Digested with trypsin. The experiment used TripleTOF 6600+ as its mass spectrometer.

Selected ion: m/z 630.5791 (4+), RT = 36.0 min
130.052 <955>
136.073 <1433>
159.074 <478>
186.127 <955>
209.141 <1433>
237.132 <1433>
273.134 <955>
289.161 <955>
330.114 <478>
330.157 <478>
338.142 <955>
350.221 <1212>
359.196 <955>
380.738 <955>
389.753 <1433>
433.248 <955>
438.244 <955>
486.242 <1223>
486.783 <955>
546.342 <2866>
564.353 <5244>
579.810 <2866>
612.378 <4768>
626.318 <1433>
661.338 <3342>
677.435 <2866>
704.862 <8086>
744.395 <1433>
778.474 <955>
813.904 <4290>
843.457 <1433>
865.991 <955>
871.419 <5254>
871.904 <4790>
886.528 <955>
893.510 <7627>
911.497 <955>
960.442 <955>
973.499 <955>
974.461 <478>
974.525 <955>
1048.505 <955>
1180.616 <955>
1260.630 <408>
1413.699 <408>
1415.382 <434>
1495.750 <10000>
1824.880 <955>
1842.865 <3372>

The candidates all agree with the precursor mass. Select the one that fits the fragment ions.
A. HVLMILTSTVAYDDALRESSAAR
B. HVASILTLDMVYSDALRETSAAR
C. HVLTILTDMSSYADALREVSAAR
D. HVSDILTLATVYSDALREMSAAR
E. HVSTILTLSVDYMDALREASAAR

Which one? C, HVLTILTDMSSYADALREVSAAR.

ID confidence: confident, 99%
Fragment assignments: immonium Y at 136.07, a(2) at 209.14, b(2) at 237.13, b(3) at 350.22, b(7)-18^2+ at 380.74, b(7)^2+ at 389.75, b(4)-18 at 433.25, b(8)-18^2+ at 438.24, y(9)^2+ at 486.78, b(5)-18 at 546.34, b(5) at 564.35, y(11)^2+ at 579.81, prec-17^4+ at 626.32, y(12)^2+ at 661.34, b(6) at 677.44, y(13)^2+ at 704.86, b(7) at 778.47, y(15)^2+ at 813.90, y(16)^2+ at 871.42, b(8) at 893.51, b(11)-18 at 1180.62, y(14) at 1495.75, y(17)-18 at 1824.88, y(17) at 1842.87